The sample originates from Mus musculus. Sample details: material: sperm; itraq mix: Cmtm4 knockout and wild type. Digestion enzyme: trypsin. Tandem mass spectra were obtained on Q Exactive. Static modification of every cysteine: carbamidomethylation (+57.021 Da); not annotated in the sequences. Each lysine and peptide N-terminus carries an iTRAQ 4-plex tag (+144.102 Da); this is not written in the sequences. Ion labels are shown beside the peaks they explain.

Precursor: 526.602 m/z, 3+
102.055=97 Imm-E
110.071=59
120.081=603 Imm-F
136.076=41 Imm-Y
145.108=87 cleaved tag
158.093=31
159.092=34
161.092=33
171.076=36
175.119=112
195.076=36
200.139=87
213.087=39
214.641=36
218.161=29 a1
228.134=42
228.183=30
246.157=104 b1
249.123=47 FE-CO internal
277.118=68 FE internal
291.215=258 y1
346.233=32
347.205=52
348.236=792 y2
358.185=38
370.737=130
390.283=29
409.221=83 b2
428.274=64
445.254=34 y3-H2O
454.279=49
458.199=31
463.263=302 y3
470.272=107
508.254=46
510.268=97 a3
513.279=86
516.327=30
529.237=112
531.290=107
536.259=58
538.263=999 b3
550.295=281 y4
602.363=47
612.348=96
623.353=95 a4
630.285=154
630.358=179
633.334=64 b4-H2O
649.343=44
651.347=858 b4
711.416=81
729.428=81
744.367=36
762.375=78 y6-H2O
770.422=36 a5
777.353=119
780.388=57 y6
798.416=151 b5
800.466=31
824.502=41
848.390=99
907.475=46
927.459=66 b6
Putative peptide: TYEIFETSDGK
ID confidence: very high
Modified residues: only the fixed ones; Matched intensity: 67%; Source protein: Testis-specific serine/threonine-protein kinase 1 (Tssk1b, Q61241); Protein's organism: Mus musculus; Precursor neutral mass: 1576.784 Da; Order taken from the database: none